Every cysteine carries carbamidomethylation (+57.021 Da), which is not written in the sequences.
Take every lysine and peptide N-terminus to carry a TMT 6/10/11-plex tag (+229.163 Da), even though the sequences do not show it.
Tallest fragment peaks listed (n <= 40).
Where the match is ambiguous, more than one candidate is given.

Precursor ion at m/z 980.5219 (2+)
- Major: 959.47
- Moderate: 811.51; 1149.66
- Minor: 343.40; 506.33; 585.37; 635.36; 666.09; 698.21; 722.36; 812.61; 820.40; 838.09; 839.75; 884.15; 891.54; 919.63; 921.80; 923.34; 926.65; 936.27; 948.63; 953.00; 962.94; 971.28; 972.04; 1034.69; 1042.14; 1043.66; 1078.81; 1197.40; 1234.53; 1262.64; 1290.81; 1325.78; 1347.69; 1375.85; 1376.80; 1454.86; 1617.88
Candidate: LYEGQVDDLLPQGAGR (0.99)
Monoisotopic mass: 1959.0264 Da | Share of listed intensity explained: 46% | Bond coverage: 9 of 15 | From protein: Rho-GAP domain-containing protein (PAPYR_4921, A0ABQ8ULJ9) | Residues: 1416-1431
Matched peaks:
y8 811.51
b8 1149.66
b10 1375.85
y6 585.37
y9 926.65
b7 1034.69
y13 1325.78
b3 635.36
y15 1617.88
b9 1262.64
b10 M+1 1376.80
b6 919.63
b2 506.33
a6 891.54
y8 M+1 812.61
b1 343.40
b5 820.40

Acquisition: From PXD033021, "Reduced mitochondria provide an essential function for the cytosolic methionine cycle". Species of origin: Paratrimastix pyriformis. Cleaved with trypsin. Note that the data were acquired on Orbitrap Fusion with CID fragmentation. Fragment m/z values are accurate only to about 0.5.